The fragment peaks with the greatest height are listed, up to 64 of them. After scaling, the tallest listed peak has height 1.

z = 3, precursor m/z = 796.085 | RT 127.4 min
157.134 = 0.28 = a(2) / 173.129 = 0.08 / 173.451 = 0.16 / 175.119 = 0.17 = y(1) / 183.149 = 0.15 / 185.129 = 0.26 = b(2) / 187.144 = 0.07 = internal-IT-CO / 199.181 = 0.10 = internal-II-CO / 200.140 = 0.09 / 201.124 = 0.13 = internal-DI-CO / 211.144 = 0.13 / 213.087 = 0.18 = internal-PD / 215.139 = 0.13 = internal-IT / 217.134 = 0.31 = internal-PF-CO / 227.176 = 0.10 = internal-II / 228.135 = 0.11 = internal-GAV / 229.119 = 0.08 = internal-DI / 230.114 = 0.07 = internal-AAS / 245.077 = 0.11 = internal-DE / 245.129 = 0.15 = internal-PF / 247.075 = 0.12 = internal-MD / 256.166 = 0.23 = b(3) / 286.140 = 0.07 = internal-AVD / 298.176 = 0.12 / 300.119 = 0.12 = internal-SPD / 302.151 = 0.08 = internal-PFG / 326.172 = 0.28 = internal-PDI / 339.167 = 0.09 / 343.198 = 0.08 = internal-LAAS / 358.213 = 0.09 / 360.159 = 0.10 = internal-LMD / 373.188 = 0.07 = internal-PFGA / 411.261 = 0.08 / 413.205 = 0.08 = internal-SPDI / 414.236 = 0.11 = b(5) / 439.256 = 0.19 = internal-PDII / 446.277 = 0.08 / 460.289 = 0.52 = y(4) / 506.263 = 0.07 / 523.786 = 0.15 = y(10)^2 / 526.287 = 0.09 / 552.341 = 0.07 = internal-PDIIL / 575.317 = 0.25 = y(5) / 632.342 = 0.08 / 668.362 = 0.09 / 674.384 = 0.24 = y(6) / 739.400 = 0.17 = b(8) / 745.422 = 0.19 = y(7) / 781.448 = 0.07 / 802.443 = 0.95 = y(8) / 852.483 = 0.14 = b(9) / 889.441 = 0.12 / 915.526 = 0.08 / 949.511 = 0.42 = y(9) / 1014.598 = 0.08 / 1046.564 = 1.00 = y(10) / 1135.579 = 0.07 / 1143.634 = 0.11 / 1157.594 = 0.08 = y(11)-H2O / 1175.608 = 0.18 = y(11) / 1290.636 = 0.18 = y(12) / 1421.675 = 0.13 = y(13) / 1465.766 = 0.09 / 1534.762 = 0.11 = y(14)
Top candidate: ALAASPDIILMDEPFGAVDAITR
Estimated confidence: very strong
Chemical formula: C106H172N26O34S
Calculated monoisotopic mass: 2385.2250 Da
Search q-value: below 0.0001
From protein: ABC transporter, ATP-binding protein (HMPREF0397_1264, D5RDH9)

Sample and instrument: Taxon: Fusobacterium nucleatum subsp. nucleatum ATCC 23726. Experimental condition: strain: ATCC 23726; material: cells; genome: NZ_CP028109.1. Proteolysis was carried out with trypsin. Instrument used: Orbitrap Fusion. Fragmentation used: HCD.